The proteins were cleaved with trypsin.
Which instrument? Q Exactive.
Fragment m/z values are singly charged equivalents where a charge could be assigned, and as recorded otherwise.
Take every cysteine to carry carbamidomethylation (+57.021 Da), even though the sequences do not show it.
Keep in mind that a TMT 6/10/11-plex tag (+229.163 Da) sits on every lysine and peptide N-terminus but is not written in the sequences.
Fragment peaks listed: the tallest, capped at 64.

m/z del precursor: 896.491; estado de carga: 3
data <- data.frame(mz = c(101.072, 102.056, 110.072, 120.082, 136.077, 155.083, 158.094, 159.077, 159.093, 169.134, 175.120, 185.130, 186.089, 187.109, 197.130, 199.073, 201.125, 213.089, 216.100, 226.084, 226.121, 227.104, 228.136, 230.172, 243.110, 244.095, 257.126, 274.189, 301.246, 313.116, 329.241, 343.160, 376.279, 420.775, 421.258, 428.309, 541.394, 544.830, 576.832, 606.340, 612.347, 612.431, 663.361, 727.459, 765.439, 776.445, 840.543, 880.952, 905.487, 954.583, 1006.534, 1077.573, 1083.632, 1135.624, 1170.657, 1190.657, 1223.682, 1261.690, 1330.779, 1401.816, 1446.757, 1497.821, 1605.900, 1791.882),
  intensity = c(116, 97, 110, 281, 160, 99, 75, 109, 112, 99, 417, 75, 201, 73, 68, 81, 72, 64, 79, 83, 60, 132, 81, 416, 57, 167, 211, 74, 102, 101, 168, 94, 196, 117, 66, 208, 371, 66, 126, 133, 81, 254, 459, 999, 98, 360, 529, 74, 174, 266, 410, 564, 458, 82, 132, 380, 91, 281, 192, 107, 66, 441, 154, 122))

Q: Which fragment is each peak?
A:
- y(1) +R, 175.120
- y(2) +V, 274.189
- y(3) +F, 421.258
- y(5) +GQ, 606.340
- y(6) +G, 663.361
- y(7) +L, 776.445
- y(8) +E, 905.487
- y(9) +T, 1006.534
- y(10) +A, 1077.573
- y(11) +L, 1190.657
- y(12) +A, 1261.690
- b(1) +V, 329.241
- b(2) +V, 428.309
- b(3) +I, 541.394
- b(4) +A, 612.431
- b(5) +D, 727.459
- b(6) +L, 840.543
- b(7) +N, 954.583
- b(8) +E, 1083.632
- b(9) +S, 1170.657
- b(13), 1497.821
- y(1)-NH3, 158.094
- b(10)-H2O, 1223.682
- a(1), 301.246
- internal-SA, 159.077
- internal-IA, 185.130
- internal-GQ, 186.089
- internal-SAG, 216.100
- internal-NE-H2O, 226.084
- internal-LN, 228.136
- internal-GGQ, 243.110
- internal-NE, 244.095
- internal-AGQ, 257.126
- internal-DLN, 343.160
- imm Q, 101.072
- imm E, 102.056
- imm F, 120.082
- cleaved tag, 230.172

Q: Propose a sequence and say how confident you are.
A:
#1 VVIADLNESAGQALATELGGQFVR	firm, 99%